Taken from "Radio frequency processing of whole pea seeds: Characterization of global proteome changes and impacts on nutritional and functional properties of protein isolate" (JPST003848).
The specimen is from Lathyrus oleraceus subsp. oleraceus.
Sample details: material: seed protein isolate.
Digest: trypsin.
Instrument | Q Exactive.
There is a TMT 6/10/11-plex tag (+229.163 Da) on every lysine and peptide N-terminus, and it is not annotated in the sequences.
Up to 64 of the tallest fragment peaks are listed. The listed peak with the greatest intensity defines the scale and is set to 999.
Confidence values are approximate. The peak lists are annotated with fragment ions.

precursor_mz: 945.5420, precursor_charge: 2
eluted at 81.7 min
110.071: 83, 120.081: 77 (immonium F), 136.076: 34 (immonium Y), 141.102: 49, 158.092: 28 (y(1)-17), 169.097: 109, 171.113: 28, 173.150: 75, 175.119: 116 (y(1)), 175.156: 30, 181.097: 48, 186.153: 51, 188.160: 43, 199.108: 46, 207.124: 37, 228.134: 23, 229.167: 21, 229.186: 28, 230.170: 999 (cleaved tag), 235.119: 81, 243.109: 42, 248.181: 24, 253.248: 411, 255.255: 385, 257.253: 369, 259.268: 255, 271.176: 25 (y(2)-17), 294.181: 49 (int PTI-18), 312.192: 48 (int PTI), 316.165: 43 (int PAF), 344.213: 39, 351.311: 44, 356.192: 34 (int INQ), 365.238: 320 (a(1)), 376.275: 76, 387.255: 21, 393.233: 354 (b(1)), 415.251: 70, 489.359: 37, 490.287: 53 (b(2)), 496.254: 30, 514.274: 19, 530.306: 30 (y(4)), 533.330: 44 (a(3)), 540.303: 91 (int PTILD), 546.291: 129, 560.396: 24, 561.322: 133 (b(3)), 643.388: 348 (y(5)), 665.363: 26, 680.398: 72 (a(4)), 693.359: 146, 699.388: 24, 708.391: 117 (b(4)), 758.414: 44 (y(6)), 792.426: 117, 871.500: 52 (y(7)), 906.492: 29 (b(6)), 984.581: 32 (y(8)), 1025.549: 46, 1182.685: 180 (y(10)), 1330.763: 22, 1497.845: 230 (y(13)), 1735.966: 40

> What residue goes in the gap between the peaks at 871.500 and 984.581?
Observed difference: 113.081. Matching residue: leucine or isoleucine (L/I). Residue mass: 113.084.

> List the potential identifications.
YPAFPTILDINQIR, 99%

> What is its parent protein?
3-hydroxyacyl-[acyl-carrier-protein] dehydratase (KIW84_072486, A0A9D4VLV9, Pisum sativum), residues 68 to 81.

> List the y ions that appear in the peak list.
y1, y4, y5, y6, y7, y8, y10 and y13.